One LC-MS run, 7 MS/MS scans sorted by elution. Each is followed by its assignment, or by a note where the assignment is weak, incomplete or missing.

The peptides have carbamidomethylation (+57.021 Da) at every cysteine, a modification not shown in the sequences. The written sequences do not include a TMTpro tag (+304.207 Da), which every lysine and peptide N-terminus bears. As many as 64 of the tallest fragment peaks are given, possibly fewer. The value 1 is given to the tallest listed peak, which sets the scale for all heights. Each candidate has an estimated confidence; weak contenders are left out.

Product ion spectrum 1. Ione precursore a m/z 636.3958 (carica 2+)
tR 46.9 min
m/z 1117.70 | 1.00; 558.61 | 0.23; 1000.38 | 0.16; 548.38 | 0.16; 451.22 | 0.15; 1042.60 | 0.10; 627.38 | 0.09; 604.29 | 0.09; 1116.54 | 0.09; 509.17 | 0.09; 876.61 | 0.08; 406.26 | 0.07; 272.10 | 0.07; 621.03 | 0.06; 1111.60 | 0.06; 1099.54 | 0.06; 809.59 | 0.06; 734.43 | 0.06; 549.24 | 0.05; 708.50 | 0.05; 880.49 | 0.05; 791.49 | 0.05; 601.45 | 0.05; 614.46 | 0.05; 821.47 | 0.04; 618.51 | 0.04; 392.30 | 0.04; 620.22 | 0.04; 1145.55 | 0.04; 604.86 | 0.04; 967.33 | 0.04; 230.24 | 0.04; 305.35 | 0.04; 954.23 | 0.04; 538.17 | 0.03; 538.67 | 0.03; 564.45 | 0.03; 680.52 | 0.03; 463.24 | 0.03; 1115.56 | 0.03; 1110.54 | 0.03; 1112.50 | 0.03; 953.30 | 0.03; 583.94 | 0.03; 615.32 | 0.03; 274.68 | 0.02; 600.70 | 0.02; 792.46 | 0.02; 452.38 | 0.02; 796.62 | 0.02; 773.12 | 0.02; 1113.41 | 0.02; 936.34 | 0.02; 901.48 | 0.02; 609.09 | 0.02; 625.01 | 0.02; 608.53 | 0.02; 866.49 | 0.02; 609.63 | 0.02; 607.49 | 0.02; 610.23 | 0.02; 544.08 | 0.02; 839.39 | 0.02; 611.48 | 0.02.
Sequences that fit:
* SATGLSK (confidence 80%)
Observed mass: 1270.777 Da
Identified fragments: y1 (451.22), precursor-H2O++ (627.38), b4-NH3 (604.29), y5 (809.59), b5 (734.43), y4 (708.50), y6 (880.49), y5-H2O (791.49), b6 (821.47), b1 (392.30), b3 (564.45), b2 (463.24), y1 13C (452.38)

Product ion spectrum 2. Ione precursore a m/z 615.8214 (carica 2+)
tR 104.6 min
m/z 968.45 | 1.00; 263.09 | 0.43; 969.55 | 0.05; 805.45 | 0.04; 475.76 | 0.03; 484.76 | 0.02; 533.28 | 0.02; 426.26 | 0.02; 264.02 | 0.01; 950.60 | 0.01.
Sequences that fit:
* LGDNTYPF (confidence 90%)
Error: +2.4 ppm
Observed mass: 1229.628 Da
Peptide ends: one end was not made by the enzyme
Order not fixed by the main ion series: L1-T5, P7-F8
Identified fragments: b6 (968.45), y2 (263.09), b6 13C (969.55), b5 (805.45), y3 (426.26), b6-H2O (950.60)

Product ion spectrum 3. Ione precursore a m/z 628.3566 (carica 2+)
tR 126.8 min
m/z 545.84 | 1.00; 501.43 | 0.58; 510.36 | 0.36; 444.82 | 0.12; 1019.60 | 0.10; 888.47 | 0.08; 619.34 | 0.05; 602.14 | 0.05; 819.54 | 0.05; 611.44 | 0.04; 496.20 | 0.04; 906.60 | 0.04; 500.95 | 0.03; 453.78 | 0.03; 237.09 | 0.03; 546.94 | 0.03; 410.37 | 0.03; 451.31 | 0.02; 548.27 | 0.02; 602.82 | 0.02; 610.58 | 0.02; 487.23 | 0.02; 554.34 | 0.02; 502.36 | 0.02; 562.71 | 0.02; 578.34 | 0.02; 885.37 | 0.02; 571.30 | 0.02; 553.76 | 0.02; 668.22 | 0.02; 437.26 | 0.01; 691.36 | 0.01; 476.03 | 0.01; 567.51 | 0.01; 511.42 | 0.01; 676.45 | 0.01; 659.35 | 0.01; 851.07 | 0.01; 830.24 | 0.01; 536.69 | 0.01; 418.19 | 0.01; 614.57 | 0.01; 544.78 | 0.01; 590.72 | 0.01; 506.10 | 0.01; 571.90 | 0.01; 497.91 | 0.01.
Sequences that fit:
* LCLQSIAF (confidence 90%)
Error: +1.6 ppm
Observed mass: 1254.699 Da
Peptide ends: one end was not made by the enzyme
Order not fixed by the main ion series: L1-Q4, A7-F8
Identified fragments: b6 (1019.60), b5-H2O (888.47), precursor-H2O++ (619.34), b4 (819.54), b5 (906.60), y2 (237.09), y5-NH3 (548.27)

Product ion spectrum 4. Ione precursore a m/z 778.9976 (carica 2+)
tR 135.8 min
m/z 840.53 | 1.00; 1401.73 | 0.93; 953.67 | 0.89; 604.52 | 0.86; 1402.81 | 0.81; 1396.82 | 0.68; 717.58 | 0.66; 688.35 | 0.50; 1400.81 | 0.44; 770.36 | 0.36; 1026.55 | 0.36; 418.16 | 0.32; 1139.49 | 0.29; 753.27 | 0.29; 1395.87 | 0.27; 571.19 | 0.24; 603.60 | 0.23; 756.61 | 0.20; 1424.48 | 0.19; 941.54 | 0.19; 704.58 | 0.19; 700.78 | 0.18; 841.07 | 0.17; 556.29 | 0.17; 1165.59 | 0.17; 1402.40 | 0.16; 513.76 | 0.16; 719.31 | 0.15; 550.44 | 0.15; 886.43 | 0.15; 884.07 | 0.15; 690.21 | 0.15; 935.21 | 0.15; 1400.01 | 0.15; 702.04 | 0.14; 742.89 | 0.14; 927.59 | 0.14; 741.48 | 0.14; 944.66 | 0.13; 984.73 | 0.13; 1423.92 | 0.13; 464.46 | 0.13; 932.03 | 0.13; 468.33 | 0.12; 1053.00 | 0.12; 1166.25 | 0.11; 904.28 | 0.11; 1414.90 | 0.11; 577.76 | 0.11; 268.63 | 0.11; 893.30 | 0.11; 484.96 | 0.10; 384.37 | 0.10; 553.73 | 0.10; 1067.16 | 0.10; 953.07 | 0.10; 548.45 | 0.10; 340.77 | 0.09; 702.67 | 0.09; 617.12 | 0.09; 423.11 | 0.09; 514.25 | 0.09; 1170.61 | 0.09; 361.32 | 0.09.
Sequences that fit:
* SLVLPIVLWGR (confidence 99%)
Error: +2.0 ppm
Observed mass: 1555.981 Da
Peptide ends: one end was not made by the enzyme
Order not fixed by the main ion series: L2-V3, P5-I6, W9-R11
Identified fragments: y7 (840.53), y8 (953.67), b3 (604.52), b4 (717.58), precursor-H2O++ (770.36), b7 (1026.55), y3 (418.16), y10 (1165.59), b6 (927.59), y4-NH3 (514.25)

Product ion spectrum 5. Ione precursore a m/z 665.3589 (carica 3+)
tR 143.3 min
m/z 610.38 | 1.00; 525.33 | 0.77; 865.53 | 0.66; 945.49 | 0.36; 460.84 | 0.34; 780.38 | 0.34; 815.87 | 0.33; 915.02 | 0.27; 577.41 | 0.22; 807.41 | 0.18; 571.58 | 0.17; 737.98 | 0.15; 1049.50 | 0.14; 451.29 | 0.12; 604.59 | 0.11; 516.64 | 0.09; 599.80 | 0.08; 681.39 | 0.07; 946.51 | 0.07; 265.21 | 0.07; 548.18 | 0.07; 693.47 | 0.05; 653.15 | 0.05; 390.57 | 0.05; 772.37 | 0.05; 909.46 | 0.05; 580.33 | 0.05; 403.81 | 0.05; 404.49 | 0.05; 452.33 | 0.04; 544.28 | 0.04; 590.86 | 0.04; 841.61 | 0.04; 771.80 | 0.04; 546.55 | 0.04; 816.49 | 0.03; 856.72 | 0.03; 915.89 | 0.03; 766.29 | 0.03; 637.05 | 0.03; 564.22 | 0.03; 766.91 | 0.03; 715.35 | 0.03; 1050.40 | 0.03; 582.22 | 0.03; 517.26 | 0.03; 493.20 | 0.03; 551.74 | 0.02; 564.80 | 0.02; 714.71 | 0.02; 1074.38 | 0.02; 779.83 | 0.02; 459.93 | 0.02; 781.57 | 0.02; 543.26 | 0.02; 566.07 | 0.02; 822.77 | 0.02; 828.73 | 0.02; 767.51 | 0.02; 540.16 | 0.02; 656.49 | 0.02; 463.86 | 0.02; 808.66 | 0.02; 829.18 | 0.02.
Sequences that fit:
* GMSLNLEPDNVGVVVF (confidence 90%)
Error: +1.7 ppm
Observed mass: 1993.055 Da
Peptide ends: one end was not made by the enzyme
Order not fixed by the main ion series: G1-M2, P8-V11, G12-V13
Identified fragments: b7++ (525.33), b14++ (865.53), y9 (945.49), b6++ (460.84), b13++ (815.87), b15++ (915.02), b5 (807.41), b11++ (737.98), b7 (1049.50), y9 13C (946.51), y2 (265.21), b4 (693.47), b3 (580.33), b7 13C (1050.40), b2 (493.20)

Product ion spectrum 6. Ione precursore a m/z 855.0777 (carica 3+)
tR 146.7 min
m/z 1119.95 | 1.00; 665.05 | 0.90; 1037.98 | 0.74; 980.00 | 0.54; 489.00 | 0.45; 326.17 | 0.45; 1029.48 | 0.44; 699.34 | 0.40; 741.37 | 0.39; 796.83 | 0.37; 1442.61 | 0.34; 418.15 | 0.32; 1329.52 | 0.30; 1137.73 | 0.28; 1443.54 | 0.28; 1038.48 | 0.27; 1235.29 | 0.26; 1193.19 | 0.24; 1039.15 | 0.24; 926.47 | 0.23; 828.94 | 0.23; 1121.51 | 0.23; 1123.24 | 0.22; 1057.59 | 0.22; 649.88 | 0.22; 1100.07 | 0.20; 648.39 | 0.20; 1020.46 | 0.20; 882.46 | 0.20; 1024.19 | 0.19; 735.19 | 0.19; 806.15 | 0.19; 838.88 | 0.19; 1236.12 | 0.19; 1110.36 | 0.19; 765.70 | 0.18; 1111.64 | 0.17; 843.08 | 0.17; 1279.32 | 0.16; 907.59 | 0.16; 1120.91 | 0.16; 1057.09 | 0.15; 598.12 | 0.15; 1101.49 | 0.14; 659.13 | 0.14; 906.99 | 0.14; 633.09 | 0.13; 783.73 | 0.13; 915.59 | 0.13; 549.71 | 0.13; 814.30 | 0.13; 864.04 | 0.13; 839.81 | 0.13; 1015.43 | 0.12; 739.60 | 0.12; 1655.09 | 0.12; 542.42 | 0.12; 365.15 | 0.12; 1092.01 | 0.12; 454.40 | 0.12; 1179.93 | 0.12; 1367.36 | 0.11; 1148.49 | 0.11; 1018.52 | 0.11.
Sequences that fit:
* IPDPSTWNLNPDASYVYFC (confidence 99%)
Error: +2.0 ppm
Observed mass: 2562.211 Da
Peptide ends: one end was not made by the enzyme
Order not fixed by the main ion series: P2-S5, T6-W7, N8-L9, D12-S14, Y15-V16
Identified fragments: b17++ (1119.95), b9++ (665.05), b16++ (1037.98), y3 (489.00), y2 (326.17), a4 (699.34), b10 (1442.61), b1 (418.15), b10 13C (1443.54), y10 (1235.29), b18++ (1193.19), y9 (1121.51), y8 (1024.19), y10 13C (1236.12), b7 (1101.49), b14++ (906.99), b5 (814.30)

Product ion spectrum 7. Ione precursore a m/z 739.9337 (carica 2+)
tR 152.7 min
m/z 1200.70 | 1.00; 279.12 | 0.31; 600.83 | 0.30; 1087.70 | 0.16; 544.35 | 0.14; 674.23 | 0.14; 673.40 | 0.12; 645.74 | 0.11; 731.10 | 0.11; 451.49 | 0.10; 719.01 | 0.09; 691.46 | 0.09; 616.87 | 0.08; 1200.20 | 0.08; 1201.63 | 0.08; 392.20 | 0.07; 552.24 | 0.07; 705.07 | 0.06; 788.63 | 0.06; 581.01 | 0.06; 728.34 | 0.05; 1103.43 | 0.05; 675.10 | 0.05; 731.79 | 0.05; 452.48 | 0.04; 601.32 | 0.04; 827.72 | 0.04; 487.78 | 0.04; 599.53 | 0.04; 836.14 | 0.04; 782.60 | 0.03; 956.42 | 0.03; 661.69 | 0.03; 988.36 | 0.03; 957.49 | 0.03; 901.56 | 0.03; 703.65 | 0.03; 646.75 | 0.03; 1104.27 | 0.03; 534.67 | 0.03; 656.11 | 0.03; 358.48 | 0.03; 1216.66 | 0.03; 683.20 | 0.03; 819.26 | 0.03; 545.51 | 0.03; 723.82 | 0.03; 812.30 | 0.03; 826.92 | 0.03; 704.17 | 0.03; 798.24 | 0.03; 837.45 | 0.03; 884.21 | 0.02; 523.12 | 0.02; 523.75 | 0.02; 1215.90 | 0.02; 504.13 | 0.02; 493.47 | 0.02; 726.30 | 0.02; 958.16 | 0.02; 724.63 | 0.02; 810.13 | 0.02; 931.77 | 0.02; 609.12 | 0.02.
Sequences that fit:
* VSSLPWLLPY (confidence 98%)
Error: +1.6 ppm
Observed mass: 1477.853 Da
Peptide ends: one end was not made by the enzyme
Order not fixed by the main ion series: V1-S3, L4-L7, P9-Y10
Identified fragments: b8 (1200.70), y2 (279.12), b7 (1087.70), b4-H2O (673.40), precursor-H2O++ (731.10), y5 or b4 (691.46), b8 13C (1201.63), y3 (392.20), y7 (901.56)

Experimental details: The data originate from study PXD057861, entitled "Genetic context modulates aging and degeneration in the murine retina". The sample was sourced from Mus musculus. Half retinas extracted in methanol:acetonitrile:water, protein pellets resolubilized, reduced, alkylated, trypsin digested, C18 cleaned, TMTpro 16-plex labelled with pooled carrier; nanoLC 180 min on Orbitrap Eclipse with FAIMS, SPS MS3 real-time search, positive mode. Sample details: material: retina; mixed conditions: nine mouse strains at 4, 12 and 18 months, both sexes, plus pooled carrier channel. The digestion used trypsin. Note that the data were acquired on Orbitrap Eclipse with CID fragmentation. Expect fragment mass errors of up to 0.5 m/z.